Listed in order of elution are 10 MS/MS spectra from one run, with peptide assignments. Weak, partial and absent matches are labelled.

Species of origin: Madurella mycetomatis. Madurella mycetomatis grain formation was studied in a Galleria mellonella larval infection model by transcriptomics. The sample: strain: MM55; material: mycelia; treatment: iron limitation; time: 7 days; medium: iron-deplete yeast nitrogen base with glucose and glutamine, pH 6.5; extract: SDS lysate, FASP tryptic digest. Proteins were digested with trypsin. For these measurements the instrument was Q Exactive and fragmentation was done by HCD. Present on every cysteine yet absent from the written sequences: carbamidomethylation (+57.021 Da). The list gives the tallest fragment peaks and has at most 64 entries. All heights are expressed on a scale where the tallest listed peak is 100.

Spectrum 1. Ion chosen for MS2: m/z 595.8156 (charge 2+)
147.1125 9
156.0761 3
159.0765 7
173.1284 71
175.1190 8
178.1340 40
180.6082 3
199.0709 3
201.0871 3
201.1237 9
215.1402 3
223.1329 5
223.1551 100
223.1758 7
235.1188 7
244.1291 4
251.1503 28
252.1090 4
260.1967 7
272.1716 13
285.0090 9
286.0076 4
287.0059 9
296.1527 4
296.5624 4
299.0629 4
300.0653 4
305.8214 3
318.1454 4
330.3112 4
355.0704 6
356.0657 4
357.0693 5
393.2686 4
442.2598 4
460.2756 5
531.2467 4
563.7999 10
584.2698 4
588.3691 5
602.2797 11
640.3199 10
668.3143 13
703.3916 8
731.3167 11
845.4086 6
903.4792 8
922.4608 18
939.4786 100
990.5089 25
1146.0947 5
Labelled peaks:
| m/z | ion |
|---|---|
| 147.1125 | y1 |
| 260.1967 | y2 |
| 460.2756 | y4 |
| 588.3691 | y5 |
| 703.3916 | y6 |
| 903.4792 | y8 |
| 990.5089 | y9 |
| 201.1237 | b2 |
| 442.2598 | y4-H2O |
| 173.1284 | a2 |
Proposed peptide: TVSAEDKAELK
Chance of being right: 0.90
Calculated monoisotopic mass: 1189.6190 Da | Precursor mass error: -2.0 ppm | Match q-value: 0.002 | Protein match: Long chain acyl-CoA synthetase 7, peroxisomal (MMYC01_201421, A0A175WC15) | Location: 612-622 | Observed mass: 1189.617 Da

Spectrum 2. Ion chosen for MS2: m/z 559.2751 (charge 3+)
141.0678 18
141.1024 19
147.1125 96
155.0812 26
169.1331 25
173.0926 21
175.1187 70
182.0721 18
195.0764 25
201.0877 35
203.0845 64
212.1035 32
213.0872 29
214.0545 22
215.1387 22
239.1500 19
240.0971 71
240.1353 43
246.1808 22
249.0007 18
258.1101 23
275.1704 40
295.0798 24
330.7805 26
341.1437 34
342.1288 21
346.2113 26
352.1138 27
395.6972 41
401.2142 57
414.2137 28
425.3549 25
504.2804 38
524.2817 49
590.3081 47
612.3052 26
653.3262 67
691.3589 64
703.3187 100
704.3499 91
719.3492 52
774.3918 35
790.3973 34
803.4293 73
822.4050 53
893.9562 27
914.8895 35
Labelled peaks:
| m/z | ion |
|---|---|
| 147.1125 | y1 |
| 275.1704 | y3 |
| 346.2113 | y4 |
| 504.2804 | y6 |
| 704.3499 | y8 |
| 803.4293 | y9 |
| 258.1101 | b2 |
| 240.0971 | b2-H2O |
Proposed peptide: EQEETQKVAEASAGAK
Chance of being right: 0.90
Calculated monoisotopic mass: 1674.8061 Da | Precursor mass error: -1.5 ppm | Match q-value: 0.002 | Protein match: calcium/calmodulin-dependent protein kinase (MMYC01_200545, A0A175WH35) | Location: 386-401 | Observed mass: 1674.803 Da

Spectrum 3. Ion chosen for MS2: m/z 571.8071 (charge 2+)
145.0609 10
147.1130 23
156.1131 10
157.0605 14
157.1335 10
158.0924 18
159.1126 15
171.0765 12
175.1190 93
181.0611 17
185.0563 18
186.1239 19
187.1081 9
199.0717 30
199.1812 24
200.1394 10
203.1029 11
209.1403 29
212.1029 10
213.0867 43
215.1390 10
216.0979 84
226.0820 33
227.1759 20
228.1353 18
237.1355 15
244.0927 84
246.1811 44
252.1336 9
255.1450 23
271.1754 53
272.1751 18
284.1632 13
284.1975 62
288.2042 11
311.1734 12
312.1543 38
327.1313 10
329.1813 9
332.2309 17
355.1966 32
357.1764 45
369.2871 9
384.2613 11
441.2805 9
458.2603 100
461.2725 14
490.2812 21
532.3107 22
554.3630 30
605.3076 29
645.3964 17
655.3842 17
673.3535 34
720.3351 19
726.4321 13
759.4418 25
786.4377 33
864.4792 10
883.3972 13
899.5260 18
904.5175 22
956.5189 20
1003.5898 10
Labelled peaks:
| m/z | ion |
|---|---|
| 147.1130 | y1 |
| 246.1811 | y2 |
| 458.2603 | y4 |
| 673.3535 | y6 |
| 786.4377 | y7 |
| 899.5260 | y8 |
| 244.0927 | b2 |
| 357.1764 | b3 |
| 226.0820 | b2-H2O |
| 216.0979 | a2 |
| 329.1813 | a3 |
| 312.1543 | internal-PDV |
| 327.1313 | internal-NPD |
Proposed peptide: NELITNPDVK
Chance of being right: 0.85
Calculated monoisotopic mass: 1141.5979 Da | Precursor mass error: +1.5 ppm | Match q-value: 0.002 | Protein match: protein-L-isoaspartate(D-aspartate) O-methyltransferase (MMYC01_201946, A0A175WDS3) | Location: 20-29 | Observed mass: 1141.600 Da

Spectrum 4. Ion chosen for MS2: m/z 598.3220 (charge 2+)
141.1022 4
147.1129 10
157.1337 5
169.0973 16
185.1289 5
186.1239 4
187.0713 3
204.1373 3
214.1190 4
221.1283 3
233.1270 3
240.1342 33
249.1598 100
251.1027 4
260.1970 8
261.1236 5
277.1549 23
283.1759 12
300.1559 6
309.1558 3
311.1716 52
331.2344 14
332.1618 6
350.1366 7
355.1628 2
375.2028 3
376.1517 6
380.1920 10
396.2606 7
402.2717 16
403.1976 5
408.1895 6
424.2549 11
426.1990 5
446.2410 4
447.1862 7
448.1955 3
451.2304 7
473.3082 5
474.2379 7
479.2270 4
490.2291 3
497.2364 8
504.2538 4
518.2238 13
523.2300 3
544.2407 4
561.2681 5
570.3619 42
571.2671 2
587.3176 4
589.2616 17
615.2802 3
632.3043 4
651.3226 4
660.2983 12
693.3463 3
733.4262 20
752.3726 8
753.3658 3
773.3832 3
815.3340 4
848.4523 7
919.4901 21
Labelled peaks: -
Proposed peptide: unidentified
Observed mass: 1194.629 Da
Several fragments fit a peptide of similar m/z: YEGHNVDILTFNQSR [z=3] - b3 350.1366, y4 504.2538, y5 651.3226, y6 752.3726, b7 815.3340

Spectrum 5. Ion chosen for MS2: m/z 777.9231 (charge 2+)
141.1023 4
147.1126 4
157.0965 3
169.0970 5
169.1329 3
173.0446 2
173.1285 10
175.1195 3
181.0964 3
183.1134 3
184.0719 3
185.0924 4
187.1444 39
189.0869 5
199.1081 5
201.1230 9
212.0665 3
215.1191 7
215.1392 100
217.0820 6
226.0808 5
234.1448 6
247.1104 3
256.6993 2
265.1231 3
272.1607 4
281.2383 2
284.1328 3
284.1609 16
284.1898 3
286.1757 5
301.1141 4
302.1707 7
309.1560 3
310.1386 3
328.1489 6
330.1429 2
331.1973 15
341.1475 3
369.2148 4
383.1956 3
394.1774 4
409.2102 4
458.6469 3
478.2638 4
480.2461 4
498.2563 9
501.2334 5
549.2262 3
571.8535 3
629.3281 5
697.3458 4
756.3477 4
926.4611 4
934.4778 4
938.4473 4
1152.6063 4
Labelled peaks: -
Proposed peptide: no confident match
Observed mass: 1553.832 Da

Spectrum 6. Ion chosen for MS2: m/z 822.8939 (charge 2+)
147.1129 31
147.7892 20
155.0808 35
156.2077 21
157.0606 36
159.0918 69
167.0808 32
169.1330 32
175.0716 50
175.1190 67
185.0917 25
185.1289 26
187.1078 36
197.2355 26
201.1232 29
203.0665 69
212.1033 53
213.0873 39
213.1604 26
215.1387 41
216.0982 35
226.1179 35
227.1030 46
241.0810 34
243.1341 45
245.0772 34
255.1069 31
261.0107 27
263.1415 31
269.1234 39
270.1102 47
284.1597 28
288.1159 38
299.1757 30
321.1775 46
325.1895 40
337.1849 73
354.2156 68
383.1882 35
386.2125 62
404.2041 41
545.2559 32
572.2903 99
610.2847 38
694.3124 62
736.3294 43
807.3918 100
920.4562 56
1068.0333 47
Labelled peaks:
| m/z | ion |
|---|---|
| 147.1129 | y1 |
| 321.1775 | y3 |
| 736.3294 | y6 |
| 920.4562 | y8 |
| 155.0808 | b2 |
| 212.1033 | b3 |
| 269.1234 | b4 |
| 159.0918 | W immonium |
Proposed peptide: GPGGLEDVLANWDSSK
Chance of being right: 0.70
Observed mass: 1643.773 Da

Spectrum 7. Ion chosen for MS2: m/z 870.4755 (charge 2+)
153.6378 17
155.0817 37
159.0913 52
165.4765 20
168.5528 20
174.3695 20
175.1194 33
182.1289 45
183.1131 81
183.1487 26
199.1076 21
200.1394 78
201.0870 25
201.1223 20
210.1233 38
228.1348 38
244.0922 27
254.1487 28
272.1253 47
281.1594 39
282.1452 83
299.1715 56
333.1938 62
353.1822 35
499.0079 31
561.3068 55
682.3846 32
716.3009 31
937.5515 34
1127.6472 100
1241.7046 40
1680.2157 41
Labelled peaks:
| m/z | ion |
|---|---|
| 333.1938 | y2 |
| 561.3068 | y4 |
| 1127.6472 | y10 |
| 1241.7046 | y11 |
| 228.1348 | b2 |
| 299.1715 | b3 |
| 210.1233 | b2-H2O |
| 281.1594 | b3-H2O |
| 282.1452 | b3-NH3 |
| 353.1822 | b4-NH3 |
| 200.1394 | a2 |
| 155.0817 | internal-PG |
| 183.1131 | internal-VT-H2O |
| 201.0870 | internal-AE |
| 201.1223 | internal-VT |
| 244.0922 | internal-EN |
| 254.1487 | internal-PGV |
| 272.1253 | internal-AAE |
| 159.0913 | W immonium |
Proposed peptide: QVAAENPGVTLVDLWK
Chance of being right: 0.85
Calculated monoisotopic mass: 1738.9254 Da | Precursor mass error: +6.4 ppm | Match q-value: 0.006 | Protein match: Isoamyl acetate-hydrolyzing esterase 1 (MMYC01_207759, A0A175VSH0) | Location: 173-188 | Observed mass: 1738.936 Da

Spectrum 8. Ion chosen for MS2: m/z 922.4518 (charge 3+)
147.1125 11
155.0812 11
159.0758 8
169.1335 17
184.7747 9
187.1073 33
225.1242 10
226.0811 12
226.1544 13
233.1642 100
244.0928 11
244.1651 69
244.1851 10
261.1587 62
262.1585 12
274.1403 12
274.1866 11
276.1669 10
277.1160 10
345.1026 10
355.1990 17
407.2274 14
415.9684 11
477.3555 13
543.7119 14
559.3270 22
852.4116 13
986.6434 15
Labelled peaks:
| m/z | ion |
|---|---|
| 147.1125 | y1 |
| 244.1651 | y2 |
| 407.2274 | y3 |
| 261.1587 | b2 |
| 226.1544 | y2-H2O |
| 233.1642 | a2 |
| 159.0758 | internal-AS |
| 226.0811 | internal-EN-H2O |
| 244.0928 | internal-EN |
| 277.1160 | internal-EF |
| 355.1990 | internal-PVAS |
Proposed peptide: FLIFDGEGDPVASHQIEFENLYPK
Chance of being right: 0.60
Observed mass: 2764.334 Da

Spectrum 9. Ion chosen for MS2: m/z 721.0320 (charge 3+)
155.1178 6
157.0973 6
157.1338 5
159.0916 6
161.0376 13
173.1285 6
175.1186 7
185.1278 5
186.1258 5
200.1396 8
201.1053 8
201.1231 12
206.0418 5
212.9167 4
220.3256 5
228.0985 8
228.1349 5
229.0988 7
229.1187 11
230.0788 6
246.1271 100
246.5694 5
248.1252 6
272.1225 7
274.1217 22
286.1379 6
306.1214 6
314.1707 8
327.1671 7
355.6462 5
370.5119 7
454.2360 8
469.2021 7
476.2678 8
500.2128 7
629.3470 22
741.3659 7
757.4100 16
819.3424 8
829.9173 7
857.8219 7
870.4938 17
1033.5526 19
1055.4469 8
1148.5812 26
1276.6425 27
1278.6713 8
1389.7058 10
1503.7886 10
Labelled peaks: -
Proposed peptide: no reliable match
Observed mass: 2160.074 Da

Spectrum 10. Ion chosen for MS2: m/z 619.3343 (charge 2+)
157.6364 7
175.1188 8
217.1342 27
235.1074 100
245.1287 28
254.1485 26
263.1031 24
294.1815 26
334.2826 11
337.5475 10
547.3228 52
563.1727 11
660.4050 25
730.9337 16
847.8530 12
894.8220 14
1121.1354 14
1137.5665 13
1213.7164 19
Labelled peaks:
| m/z | ion |
|---|---|
| 294.1815 | y2 |
| 547.3228 | y5 |
| 660.4050 | y6 |
| 263.1031 | b2 |
| 235.1074 | a2 |
| 217.1342 | internal-PF-CO |
| 245.1287 | internal-PF |
| 254.1485 | internal-PGV |
Proposed peptide: DFAPFLPGVFK
Chance of being right: 0.90
Calculated monoisotopic mass: 1236.6543 Da | Precursor mass error: -0.2 ppm | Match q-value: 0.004 | Protein match: Importin subunit beta-4 (MMYC01_200851, A0A175WGT3) | Location: 601-611 | Observed mass: 1236.654 Da